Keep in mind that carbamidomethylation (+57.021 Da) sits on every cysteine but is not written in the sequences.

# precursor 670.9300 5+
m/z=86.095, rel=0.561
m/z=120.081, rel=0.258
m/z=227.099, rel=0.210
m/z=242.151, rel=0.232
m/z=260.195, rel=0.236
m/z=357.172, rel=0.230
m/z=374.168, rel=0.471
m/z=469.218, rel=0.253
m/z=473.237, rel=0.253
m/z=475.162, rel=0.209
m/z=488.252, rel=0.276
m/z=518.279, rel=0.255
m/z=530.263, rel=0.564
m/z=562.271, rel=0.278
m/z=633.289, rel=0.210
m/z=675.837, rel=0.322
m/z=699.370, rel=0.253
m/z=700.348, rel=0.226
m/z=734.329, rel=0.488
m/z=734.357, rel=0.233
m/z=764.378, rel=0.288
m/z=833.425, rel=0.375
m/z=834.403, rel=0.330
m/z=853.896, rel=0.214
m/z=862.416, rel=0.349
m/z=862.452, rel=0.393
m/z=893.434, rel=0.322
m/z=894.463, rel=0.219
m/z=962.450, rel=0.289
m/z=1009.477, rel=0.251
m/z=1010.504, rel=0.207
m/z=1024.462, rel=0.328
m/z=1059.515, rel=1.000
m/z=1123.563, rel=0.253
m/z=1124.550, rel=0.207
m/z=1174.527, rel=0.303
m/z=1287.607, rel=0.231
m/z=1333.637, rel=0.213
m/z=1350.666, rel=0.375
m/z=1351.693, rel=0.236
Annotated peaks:
- y2 +IK, 260.195
- y4 +EE, 518.279
- y6 +TD, 734.357
- y7 +V, 833.425
- y8 +E, 962.450
- y9 +P, 1059.515
- y9²⁺, 530.263
- y10 +D, 1174.527
- y11 +I, 1287.607
- b7, 699.370
- b8 +Y, 862.452
- b10 +FN, 1123.563
- b10²⁺, 562.271
- b12 +LN, 1350.666
- b12²⁺, 675.837
- b15²⁺ +PFE, 862.416
- b12-NH3, 1333.637
- b15-NH3²⁺, 853.896
- int(PE), 227.099
- int(QID), 357.172
- int(PFE), 374.168
- int(PFEV), 473.237
- int(TDEE), 475.162
- immonium L/I, 86.095
- immonium F, 120.081
Sequence: LTRPGSSYFNLNPFEVLQIDPEVTDEEIK
Match probability: 90%
Mods: none; Formula: C151H232N36O50; Mass error: -17.3 ppm; Explained intensity: 67%; Bonds covered: 13 of 28; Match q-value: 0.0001; Organism: Homo sapiens; Measured neutral mass: 3349.614 Da

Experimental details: This one is from Homo sapiens. Sample details: strain: 201B7 induced pluripotent stem cell line (passage 32); material: cell lysate tryptic digest. Protease used: trypsin. Instrument | TripleTOF 5600.